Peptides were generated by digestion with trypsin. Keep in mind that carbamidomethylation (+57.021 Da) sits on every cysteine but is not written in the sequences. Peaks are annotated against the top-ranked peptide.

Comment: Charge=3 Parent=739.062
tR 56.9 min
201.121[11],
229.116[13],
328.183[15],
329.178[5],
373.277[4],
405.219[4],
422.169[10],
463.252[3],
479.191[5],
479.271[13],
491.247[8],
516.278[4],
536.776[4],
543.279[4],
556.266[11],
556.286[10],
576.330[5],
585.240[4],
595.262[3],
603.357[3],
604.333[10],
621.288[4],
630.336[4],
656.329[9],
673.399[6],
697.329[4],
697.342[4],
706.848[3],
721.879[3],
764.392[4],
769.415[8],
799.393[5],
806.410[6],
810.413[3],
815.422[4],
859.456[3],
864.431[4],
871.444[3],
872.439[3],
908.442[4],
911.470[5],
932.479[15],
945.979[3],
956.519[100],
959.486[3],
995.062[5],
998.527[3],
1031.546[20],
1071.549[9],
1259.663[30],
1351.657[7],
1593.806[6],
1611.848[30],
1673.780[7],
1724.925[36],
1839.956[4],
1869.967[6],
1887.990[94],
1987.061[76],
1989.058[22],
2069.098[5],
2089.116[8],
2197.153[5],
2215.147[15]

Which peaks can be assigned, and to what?
373.277 y3 +ILK, 673.399 y5 +HY, 859.456 y7 +GE, 956.519 y8 +P, 1071.549 y9 +D, 1611.848 y14, 1724.925 y15 +I, 1887.990 y16 +Y, 1987.061 y17 +V, 229.116 b2 +DI, 328.183 b3 +V, 491.247 b4 +Y, 604.333 b5 +I, 1259.663 b11, 630.336 b11^2, 2069.098 b18, 769.415 y13-NH3^2, 1869.967 y16-H2O, 201.121 a2, 463.252 a4, 697.329 PGEHYI internal

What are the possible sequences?
DIVYIGLRDVDPGEHYILK, 0.99

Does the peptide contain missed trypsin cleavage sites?
1 found, after R8.